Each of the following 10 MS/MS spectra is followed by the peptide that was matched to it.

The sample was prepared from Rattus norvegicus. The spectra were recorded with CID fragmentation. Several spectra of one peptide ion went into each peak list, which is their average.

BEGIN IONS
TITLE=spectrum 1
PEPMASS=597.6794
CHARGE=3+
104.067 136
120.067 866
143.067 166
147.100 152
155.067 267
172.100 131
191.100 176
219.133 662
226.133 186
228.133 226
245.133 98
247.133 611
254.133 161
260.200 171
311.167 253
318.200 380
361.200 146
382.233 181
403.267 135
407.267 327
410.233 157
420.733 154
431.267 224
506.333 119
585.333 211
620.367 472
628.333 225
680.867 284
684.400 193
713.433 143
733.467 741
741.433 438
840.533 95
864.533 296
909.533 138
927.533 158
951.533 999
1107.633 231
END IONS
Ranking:
* FVALPGVGVSMLNVFLK (0.99)
Peak labels:
951.533	y8
733.467	y6
620.367	y5
741.433	b8
407.267	y3
680.867	y13²⁺
311.167	internal-PGVG
1107.633	y10
228.133	internal-LN
431.267	b4
585.333	b6
684.400	b7
260.200	y2
927.533	b10
713.433	a8
909.533	b10-H2O
403.267	a4
506.333	y4
245.133	internal-ML

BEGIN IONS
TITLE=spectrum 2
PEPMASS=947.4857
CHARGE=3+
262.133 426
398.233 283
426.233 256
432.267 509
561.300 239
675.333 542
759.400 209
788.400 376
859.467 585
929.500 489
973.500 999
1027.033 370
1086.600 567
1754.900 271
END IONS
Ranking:
* GYPTINLGIVGDNPDDLLNALNEGISR (0.90)
Peak labels:
973.500	y9
859.467	y8
1086.600	y10
675.333	y6
432.267	y4
929.500	b9
788.400	y7
398.233	internal-INLG
1754.900	b17
426.233	internal-PTIN
561.300	y5
759.400	b7

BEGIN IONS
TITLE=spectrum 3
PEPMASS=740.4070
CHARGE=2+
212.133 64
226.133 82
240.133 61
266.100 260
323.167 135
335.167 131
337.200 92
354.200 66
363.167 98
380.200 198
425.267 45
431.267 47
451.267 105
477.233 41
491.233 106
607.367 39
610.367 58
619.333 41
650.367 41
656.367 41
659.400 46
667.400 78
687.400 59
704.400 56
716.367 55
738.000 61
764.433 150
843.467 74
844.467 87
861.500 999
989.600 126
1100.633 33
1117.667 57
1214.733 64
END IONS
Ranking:
* Q[Gln->pyro-Glu]GPPQKPPGPAGPIR (0.99)
Peak labels:
861.500	y9
380.200	internal-GPPQ
764.433	y8
989.600	y10
491.233	b5
451.267	internal-PPQK
363.167	b4
844.467	y9-NH3
667.400	y7
1214.733	y12
610.367	y6
1117.667	y11
716.367	b7
431.267	y9²⁺
425.267	y4-NH3
650.367	y7-NH3
619.333	b6
656.367	y13²⁺
1100.633	y11-NH3

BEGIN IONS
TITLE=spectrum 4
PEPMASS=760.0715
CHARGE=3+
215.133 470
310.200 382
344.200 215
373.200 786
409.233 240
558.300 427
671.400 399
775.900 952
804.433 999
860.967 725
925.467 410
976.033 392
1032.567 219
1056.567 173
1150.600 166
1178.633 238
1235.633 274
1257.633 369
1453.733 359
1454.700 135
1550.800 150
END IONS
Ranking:
* ITLTEIGPPVMTATHETIPEK (0.90)
Peak labels:
804.433	y15²⁺
775.900	y14²⁺
373.200	y3
860.967	y16²⁺
215.133	b2
558.300	b5
925.467	y17²⁺
671.400	b6
976.033	y18²⁺
1257.633	y11
1453.733	y13
1235.633	b12-H2O
1032.567	y19²⁺
1550.800	y14

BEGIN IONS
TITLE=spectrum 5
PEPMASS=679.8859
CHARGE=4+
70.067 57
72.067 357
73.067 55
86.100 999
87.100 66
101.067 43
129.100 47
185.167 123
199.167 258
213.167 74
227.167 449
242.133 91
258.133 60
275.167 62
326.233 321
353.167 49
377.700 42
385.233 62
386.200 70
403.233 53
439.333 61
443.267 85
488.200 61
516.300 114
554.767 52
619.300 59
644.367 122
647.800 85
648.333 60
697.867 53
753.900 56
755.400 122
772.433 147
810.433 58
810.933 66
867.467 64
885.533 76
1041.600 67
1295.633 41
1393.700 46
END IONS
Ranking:
* LLVIPIDGSHWLSMLGVIQQLQQK (0.90)
Peak labels:
227.167	b2
326.233	b3
772.433	y6
755.400	y6-NH3
644.367	y5
516.300	y4
443.267	y7²⁺
885.533	y7
386.200	y3-NH3
1041.600	y9
275.167	y2
439.333	b4
70.067	P immonium
403.233	y3
129.100	y1-H2O

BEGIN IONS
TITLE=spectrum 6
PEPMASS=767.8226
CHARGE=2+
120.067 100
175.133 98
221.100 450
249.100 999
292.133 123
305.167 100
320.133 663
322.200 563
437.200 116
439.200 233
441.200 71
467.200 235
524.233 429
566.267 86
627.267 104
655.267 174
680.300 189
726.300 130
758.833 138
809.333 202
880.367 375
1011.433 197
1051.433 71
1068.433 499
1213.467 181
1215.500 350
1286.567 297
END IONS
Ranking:
* Q[Gln->pyro-Glu]HAFGMAENEDFR (0.99)
Peak labels:
249.100	b2
320.133	b3
322.200	y2
1068.433	y9
221.100	a2
524.233	b5
880.367	y7
1215.500	y10
1286.567	y11
467.200	b4
809.333	y6
1011.433	y8
680.300	y5
1213.467	b11
655.267	b6
758.833	p-H2O²⁺
726.300	b7
292.133	a3
437.200	y3
627.267	a6
305.167	y2-NH3
566.267	y4
1051.433	y9-NH3

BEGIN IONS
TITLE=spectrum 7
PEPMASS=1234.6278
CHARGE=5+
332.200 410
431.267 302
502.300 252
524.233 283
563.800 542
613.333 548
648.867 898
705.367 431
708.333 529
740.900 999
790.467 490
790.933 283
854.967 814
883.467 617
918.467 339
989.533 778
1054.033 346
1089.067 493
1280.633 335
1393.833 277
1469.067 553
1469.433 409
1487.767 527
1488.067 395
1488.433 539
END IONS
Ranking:
* HRDDALPLAHVAIAVEGPGWANPDNVALQVANAIIGHYDC[Carbamidomethyl]TYGGGVHLSSPLASVAVANK (0.90)
Peak labels:
740.900	b14²⁺
648.867	b12²⁺
854.967	b16²⁺
989.533	b9
883.467	b17²⁺
613.333	b11²⁺
563.800	b10²⁺
708.333	b6
1487.767	y44³⁺
1089.067	b21²⁺
790.467	b15²⁺
705.367	b13²⁺
332.200	y3
918.467	b8
1280.633	y25²⁺
431.267	y4
524.233	b4
1393.833	y14
502.300	y5

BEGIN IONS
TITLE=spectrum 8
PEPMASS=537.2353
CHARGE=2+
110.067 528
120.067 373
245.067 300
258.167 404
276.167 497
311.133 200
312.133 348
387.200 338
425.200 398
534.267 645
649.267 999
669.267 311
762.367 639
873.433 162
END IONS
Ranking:
* Q[Gln->pyro-Glu]AELDEEEK (0.90)
Peak labels:
649.267	y5
762.367	y6
425.200	b4
387.200	y3-H2O
669.267	b6

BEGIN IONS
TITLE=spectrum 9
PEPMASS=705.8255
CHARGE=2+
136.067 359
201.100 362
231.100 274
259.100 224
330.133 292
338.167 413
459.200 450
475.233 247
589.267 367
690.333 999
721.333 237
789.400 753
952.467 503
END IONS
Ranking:
* E[Glu->pyro-Glu]FAEYVTNHYR (0.99)
Peak labels:
690.333	y5
789.400	y6
952.467	y7
459.200	b4
589.267	y4
330.133	b3
475.233	y3
721.333	b6
259.100	b2

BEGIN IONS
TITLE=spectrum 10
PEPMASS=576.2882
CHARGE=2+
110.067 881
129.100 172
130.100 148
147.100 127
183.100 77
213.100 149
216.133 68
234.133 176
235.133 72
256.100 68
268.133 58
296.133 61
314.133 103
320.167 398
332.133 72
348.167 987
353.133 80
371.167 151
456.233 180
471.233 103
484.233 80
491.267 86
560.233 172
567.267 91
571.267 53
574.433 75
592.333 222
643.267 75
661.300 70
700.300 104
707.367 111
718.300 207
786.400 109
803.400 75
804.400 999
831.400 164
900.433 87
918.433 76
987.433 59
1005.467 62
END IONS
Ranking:
* Q[Gln->pyro-Glu]VHPDTGISSK (0.99)
Peak labels:
804.400	y8
348.167	b3
320.167	a3
592.333	y6
718.300	b7
560.233	b5
129.100	y1-H2O
831.400	b8
707.367	y7
786.400	y8-H2O
700.300	b7-H2O
314.133	internal-PDT
471.233	y9²⁺
567.267	p-H2O²⁺
900.433	b9-H2O
491.267	y5
484.233	internal-PDTGI
918.433	b9
643.267	b6-H2O
803.400	a8
661.300	b6
216.133	y2-H2O
1005.467	b10
987.433	b10-H2O
571.267	internal-PDTGIS